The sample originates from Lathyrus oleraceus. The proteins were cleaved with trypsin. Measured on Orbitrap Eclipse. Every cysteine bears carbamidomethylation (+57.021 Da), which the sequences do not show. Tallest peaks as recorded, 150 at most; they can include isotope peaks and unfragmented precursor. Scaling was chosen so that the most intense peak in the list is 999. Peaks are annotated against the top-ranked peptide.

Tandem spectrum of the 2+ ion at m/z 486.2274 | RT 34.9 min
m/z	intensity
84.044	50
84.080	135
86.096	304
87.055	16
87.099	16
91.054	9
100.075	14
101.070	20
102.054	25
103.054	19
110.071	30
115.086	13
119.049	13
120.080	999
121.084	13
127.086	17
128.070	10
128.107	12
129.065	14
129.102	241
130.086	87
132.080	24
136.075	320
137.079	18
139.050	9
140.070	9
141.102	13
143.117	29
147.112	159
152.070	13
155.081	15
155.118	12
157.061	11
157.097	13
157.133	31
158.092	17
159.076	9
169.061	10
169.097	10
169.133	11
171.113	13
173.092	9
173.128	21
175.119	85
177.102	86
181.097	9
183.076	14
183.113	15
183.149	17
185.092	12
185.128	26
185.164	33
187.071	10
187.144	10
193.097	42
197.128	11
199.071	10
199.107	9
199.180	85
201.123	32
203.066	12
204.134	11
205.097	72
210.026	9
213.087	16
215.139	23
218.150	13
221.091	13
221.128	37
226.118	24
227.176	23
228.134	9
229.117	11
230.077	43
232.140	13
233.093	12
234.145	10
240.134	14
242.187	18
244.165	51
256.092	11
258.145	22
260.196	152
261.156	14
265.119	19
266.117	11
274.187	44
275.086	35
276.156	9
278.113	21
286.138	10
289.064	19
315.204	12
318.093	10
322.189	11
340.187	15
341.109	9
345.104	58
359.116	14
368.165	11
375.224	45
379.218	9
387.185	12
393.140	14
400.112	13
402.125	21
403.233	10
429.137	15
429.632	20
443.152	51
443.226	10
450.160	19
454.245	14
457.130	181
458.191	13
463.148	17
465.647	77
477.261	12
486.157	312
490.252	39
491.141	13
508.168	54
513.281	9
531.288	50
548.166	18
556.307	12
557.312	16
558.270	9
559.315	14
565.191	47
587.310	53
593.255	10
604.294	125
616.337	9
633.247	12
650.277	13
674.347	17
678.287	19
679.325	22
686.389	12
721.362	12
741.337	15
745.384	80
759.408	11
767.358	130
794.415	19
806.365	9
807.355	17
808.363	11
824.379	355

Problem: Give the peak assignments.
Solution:
ion	m/z
y1	147.112
y2	260.196
y3	375.224
y4	490.252
y5	604.294
y6	767.358
y7	824.379
b2	205.097
b3	368.165
y1-H2O	129.102
y1-NH3	130.086
y2-H2O	242.187
y7-H2O	806.365
y7-NH3	807.355
a2	177.102
internal GY-CO	193.097
internal DI-CO	201.123
internal GY	221.091
internal DI	229.117
internal ND	230.077
internal YN	278.113
internal NDD	345.104
internal YND	393.140
internal GYND	450.160
internal NDDI	458.191
internal YNDD	508.168
imm(K-NH3)	84.080
imm(L/I)	86.096
imm(N)	87.055
imm(F)	120.080
imm(Y)	136.075
imm(L/I) isotope	87.099
imm(F) isotope	121.084
imm(Y) isotope	137.079
y7-NH3 isotope	808.363

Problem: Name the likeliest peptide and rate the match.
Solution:
1. FGYNDDIK (confidence 0.99)

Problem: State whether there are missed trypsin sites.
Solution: There are none.

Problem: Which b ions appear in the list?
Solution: b2 and b3.

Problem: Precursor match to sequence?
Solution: Expected m/z 486.2271; deviation +0.7 ppm.